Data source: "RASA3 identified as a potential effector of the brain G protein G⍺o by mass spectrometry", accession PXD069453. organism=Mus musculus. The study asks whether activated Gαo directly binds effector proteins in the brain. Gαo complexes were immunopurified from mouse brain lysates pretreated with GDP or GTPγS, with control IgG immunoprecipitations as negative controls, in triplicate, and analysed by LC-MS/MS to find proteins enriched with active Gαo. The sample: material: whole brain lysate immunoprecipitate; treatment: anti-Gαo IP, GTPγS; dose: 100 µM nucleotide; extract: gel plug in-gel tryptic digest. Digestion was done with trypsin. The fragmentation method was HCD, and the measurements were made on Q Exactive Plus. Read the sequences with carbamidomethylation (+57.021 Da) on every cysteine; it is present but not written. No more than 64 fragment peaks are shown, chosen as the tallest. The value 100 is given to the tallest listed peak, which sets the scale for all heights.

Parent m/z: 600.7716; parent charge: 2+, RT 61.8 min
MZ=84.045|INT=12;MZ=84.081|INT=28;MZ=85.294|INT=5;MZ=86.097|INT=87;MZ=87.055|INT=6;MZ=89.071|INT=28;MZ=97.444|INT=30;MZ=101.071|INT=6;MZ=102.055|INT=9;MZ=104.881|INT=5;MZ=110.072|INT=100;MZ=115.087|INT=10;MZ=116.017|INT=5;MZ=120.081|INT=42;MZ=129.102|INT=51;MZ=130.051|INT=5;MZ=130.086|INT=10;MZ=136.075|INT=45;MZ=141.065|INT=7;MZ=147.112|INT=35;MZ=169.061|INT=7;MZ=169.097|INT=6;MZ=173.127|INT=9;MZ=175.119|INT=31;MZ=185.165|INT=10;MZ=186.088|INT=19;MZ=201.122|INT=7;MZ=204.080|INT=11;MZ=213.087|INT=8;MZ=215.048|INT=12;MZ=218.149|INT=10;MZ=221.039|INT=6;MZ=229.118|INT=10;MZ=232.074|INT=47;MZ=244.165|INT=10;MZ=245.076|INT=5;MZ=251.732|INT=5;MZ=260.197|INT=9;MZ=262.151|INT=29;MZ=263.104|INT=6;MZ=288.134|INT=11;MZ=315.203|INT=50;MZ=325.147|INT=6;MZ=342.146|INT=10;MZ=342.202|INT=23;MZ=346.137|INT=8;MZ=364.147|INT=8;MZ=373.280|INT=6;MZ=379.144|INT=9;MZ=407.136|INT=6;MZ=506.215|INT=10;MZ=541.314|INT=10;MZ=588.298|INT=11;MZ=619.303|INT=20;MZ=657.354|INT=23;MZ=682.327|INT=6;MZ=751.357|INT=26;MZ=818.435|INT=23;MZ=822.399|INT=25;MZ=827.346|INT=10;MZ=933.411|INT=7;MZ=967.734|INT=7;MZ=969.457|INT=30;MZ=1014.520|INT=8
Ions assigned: 147.112 y1; 218.149 y2; 315.203 y3; 588.298 y6; 751.357 y7; 822.399 y8; 969.457 y9; 232.074 b2; 379.144 b3; 129.102 y1-18; 130.086 y1-17; 201.122 y2-17; 204.080 a2; 84.081 immonium K-17; 120.081 immonium F; 136.075 immonium Y
Ranked matches: {"ACFAYASDPAK": 0.99}
Modified residues: only the fixed ones | Elemental formula: C53H77N13O17S | Calculated mass: 1199.5281 Da | Backbone bonds with an ion: 7 of 10 | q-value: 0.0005 | From protein: G-protein coupled receptor 151 protein (Gpr151, Q7TSN6) | Protein's organism: Mus musculus | Residues whose order the peaks leave open: A1-C2, A6-D8